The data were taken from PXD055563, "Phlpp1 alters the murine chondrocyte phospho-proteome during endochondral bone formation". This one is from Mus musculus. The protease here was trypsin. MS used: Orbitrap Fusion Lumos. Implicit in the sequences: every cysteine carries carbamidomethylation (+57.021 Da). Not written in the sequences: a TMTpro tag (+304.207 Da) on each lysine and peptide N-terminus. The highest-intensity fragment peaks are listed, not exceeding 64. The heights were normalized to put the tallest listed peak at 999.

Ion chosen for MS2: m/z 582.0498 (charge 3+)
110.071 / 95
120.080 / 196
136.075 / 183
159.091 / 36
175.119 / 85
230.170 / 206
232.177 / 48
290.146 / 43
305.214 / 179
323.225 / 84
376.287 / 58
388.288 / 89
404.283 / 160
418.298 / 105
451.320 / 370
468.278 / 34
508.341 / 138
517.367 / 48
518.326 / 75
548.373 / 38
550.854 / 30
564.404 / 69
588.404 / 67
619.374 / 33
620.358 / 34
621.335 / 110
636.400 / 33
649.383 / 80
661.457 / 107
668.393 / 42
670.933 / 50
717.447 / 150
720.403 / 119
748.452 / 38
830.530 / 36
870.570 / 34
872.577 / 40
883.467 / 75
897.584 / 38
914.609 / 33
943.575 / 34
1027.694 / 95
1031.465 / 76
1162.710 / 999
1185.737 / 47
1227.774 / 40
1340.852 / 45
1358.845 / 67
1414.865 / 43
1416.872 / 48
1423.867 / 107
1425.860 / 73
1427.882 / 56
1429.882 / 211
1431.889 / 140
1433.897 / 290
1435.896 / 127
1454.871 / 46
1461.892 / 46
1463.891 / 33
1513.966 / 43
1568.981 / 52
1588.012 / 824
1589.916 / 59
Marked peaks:
intact tag	305.214
a1	376.287
b1	404.283
y1	451.320
b2	517.367
y2	564.404
b3	588.404
y3	661.457
y9++	670.933
b4	717.447
b5	830.530
y5-NH3	897.584
y5	914.609
y6	1027.694
y8	1227.774
y9	1340.852
Proposed peptide: VLAEIPRPLK, almost certain, 99%
Mods: only the fixed ones
Chemical formula: C69[13C]14H144N16[15N]4O19
Precursor mass error: +0.5 ppm
Intensity explained: 22%
Bonds covered: 8 of 9
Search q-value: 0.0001
Source protein: RelA-associated inhibitor (Ppp1r13l, Q5I1X5)
Protein positions: 509-518
Species: Mus musculus
Precursor neutral mass: 1743.128 Da